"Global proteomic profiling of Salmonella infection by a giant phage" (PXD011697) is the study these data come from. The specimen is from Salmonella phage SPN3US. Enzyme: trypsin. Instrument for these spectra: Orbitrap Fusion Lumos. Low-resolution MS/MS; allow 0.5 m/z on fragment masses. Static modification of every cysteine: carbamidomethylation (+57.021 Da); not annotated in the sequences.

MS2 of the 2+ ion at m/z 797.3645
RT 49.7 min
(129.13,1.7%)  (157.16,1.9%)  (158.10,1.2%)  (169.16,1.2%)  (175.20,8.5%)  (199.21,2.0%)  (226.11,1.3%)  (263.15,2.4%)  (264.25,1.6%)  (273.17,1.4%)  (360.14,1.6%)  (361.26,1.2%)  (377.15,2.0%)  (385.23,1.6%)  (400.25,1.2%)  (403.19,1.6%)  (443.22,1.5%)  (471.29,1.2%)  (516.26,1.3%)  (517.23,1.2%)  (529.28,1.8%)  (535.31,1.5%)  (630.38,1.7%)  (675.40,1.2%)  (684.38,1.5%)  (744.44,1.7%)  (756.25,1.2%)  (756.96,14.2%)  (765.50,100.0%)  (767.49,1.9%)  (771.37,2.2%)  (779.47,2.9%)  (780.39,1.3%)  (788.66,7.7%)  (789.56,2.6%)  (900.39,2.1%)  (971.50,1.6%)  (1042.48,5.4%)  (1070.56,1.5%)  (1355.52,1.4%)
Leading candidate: RENELEEAVM(ox)SDR
Conf.: 0.90
Calculated monoisotopic mass: 1592.7100 Da; Mass error: +2.8 ppm; Explained intensity: 15%; Bond coverage: 5 of 12
Ions assigned:
y1+ 175.20
precursor-H2O++ 788.66
a9+ 1042.48
b6+ 771.37
b7+ 900.39
b8+ 971.50
b9+ 1070.56